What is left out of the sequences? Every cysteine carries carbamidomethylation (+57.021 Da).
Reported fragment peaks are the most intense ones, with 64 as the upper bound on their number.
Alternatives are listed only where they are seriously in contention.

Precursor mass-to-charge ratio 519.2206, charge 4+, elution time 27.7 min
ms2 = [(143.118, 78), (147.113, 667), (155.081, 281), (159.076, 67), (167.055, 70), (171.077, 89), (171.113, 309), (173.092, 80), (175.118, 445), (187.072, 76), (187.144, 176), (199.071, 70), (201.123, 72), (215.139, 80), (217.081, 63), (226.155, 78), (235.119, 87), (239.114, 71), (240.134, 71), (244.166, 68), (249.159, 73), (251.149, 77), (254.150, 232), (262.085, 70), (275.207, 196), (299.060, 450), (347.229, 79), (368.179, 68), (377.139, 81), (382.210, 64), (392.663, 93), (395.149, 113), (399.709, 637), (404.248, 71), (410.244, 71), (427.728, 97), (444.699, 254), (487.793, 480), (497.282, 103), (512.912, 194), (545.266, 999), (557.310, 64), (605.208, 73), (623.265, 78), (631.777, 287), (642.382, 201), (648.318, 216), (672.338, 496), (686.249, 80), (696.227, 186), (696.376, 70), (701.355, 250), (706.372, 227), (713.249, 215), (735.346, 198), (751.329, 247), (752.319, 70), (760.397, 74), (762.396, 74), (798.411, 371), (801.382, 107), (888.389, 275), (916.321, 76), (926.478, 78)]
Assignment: CPHTCGVCTHLCSDLEK
Estimated confidence: 0.80
Also possible: CPHTCGVCTLHCSDLEK - 0.10
Measured neutral mass: 2072.853 Da
Assigned peaks, taking the likeliest candidate:
147.113  y1
631.777  y10++
751.329  y6
713.249  b6
395.149  b3
377.139  b3-H2O
623.265  y10-NH3++
368.179  y9+++

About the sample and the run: Species: Phaeocystis antarctica. Protease: trypsin. Spectra from Q Exactive.